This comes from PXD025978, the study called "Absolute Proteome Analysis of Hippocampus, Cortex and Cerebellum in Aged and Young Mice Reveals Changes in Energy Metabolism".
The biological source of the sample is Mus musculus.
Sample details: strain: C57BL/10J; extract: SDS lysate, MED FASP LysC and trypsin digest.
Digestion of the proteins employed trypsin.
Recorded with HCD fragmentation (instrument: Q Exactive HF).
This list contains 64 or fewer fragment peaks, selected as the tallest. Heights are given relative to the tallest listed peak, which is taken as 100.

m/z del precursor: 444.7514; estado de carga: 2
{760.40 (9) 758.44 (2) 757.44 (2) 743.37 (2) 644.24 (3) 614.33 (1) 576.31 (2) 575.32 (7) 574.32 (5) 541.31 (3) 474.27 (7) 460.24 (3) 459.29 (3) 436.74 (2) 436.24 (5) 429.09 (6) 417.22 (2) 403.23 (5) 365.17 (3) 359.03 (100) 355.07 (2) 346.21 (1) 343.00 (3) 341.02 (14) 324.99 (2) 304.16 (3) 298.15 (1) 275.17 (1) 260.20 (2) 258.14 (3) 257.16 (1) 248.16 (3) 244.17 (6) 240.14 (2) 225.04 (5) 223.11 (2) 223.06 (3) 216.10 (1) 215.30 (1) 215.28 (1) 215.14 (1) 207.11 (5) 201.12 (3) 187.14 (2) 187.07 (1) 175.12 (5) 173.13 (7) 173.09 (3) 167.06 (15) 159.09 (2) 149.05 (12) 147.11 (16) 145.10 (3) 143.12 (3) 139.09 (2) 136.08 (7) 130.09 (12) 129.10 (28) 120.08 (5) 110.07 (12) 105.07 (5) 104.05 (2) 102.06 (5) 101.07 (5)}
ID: KWDLAQK
Probability: 99%
Mods: none
Theoretical neutral mass: 887.4865 Da
Precursor error: +2.0 ppm
Bonds covered: 6 of 6
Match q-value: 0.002
Source protein: Kinesin-like protein KIF21A (Kif21a, Q9QXL2)
Neutral mass: 887.488 Da
Fragment ions: 101.07 [imm(Q)] | 129.10 [y1-H2O] | 130.09 [y1-NH3] | 147.11 [y1] | 159.09 [imm(W)] | 257.16 [y2-H2O] | 258.14 [y2-NH3] | 275.17 [y2] | 298.15 [b2-NH3] | 346.21 [y3] | 436.24 [precursor-NH3²⁺] | 459.29 [y4] | 574.32 [y5] | 614.33 [b5] | 743.37 [y6-NH3] | 760.40 [y6]